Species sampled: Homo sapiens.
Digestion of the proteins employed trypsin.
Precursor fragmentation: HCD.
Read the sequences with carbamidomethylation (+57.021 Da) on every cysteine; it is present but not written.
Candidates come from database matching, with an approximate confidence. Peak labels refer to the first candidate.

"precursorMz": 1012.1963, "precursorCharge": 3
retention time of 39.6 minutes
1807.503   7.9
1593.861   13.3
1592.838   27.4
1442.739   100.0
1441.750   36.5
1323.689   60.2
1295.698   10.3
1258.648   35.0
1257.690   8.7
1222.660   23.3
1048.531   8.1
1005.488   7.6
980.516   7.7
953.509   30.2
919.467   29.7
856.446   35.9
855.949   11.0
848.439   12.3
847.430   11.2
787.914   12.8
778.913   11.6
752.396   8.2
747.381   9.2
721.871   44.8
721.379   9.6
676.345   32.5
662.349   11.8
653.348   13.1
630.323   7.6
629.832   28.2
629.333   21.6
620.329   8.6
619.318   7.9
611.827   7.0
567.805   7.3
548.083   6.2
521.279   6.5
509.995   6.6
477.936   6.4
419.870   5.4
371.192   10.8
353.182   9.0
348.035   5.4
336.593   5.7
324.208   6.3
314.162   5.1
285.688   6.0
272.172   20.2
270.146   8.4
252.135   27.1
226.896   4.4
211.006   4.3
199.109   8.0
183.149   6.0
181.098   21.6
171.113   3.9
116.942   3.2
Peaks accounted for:
272.172 y2 +PR
619.318 y5 +PSY
676.345 y6 +G
747.381 y7 +A
848.439 y8 +T
919.467 y9 +A
1258.648 y12 +PLQ[+0.9840]
629.832 y12^2
1442.739 y14 +PS
721.871 y14^2
856.446 y17^2 +PTA
953.509 b9
1222.660 b12 +PTA
611.827 b12^2
1323.689 b13 +T
662.349 b13^2
1592.838 b16 +PTA
847.430 y17-H2O^2
653.348 b13-H2O^2
752.396 b15-H2O^2
787.914 b16-H2O^2
1295.698 a13
171.113 PT-CO internal
181.098 PT-H2O internal
199.109 PT internal
252.135 TPA-H2O internal
270.146 TPA internal
353.182 APSP internal
371.192 PTAT internal
Match: ITESRPTPAPTATPTAPSPLQ[+0.9840]ATAGPSYPR, 70% / ITESRPTPAPTATPTAPSPLQATAGPSYPR at M+1, 15%
Deamidation and a 13C precursor both add about 1 Da.
Organism: Homo sapiens